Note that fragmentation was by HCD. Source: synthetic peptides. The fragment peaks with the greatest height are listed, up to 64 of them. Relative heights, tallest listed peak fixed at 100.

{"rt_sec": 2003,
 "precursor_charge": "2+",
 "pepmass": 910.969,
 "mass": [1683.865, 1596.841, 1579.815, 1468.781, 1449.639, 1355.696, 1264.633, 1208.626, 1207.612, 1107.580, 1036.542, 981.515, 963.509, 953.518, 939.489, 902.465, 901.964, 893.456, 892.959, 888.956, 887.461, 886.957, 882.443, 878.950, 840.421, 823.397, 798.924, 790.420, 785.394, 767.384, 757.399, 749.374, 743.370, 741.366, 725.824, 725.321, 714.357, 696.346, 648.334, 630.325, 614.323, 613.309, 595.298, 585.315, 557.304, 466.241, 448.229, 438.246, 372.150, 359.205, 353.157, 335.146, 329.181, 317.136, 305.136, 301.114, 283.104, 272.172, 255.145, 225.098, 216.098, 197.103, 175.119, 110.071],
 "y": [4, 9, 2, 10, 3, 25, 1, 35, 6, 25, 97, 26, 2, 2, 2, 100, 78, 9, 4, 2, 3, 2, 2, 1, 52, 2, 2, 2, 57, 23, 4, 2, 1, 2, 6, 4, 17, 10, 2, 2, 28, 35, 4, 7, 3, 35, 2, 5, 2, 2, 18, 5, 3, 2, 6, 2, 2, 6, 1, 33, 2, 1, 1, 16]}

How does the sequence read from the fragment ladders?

The precursor's neutral mass is 1819.923 Da, given m/z 910.969 and charge 2+.

From the C-terminus, the y series, with water plus one proton (19.018) as its origin:
y1 175.119: +156.101 = R
y2 272.172: +97.053 = P
y3 359.205: +87.033 = S
y5 557.304: +198.099 = a gap that fits P + T (order open)
y6 614.323: +57.019 = G
y7 743.370: +129.047 = E
y8 840.421: +97.051 = P
y9 939.489: +99.068 = V
y10 1036.542: +97.053 = P
y11 1107.580: +71.038 = A
y12 1208.626: +101.046 = T
y13 1355.696: +147.070 = F
y14 1468.781: +113.085 = L/I
y15 1596.841: +128.060 = Q
y16 1683.865: +87.024 = S
From the end of the y ladder to the whole peptide (MH+): 137.07 = H

b ladder, starting at 1.007 for a proton, read from the N-terminus:
b2 225.098: +224.091 = a gap that fits H + S (order open)
b3 353.157: +128.059 = Q
b4 466.241: +113.084 = L/I
b5 613.309: +147.068 = F
b6 714.357: +101.048 = T
b7 785.394: +71.037 = A
b8 882.443: +97.049 = P
b9 981.515: +99.072 = V
b11 1207.612: +226.097 = a gap that fits E + P (order open)
b12 1264.633: +57.021 = G

Sequence with mass gaps: HSQLFTAPVPEG<gap 198.099>SPR. Mass does not tell L from I, so L stands for either.

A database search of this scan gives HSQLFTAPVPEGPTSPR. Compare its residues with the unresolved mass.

Gap 198.099 -> PT (198.100)
Peptide mass: 1819.922 Da (calculated).

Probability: 99%
Assigned peaks: precursor-18^2+ M+1 at 902.465; y_10 at 1036.542; precursor-18^2+ at 901.964; b_7 at 785.394; y_8 at 840.421; b_4 at 466.241; y_12 at 1208.626; b_5 at 613.309; b_2 at 225.098; y_6 at 614.323; b_9 at 981.515; y_11 at 1107.580; y_13 at 1355.696; b_7-18 at 767.384; b_3 at 353.157; b_6 at 714.357; imm. H at 110.071; y_14 at 1468.781; b_6-18 at 696.346; y_15 at 1596.841; a_5 at 585.315; b_11 at 1207.612; y_2 at 272.172; b_3-18 at 335.146; a_4 at 438.246; a_7 at 757.399; y_16 at 1683.865; b_5-18 at 595.298; y_5 at 557.304; SQL internal at 329.181; y_9 at 939.489; b_4-18 at 448.229; SQ internal at 216.098; y_3 at 359.205; b_9-18 at 963.509; b_8 at 882.443; a_9 at 953.518; y_15^2+ at 798.924; y_15-17 at 1579.815; y_8-17 at 823.397; a_2 at 197.103; b_12 at 1264.633; y_7 at 743.370; y_2-17 at 255.145; y_1 at 175.119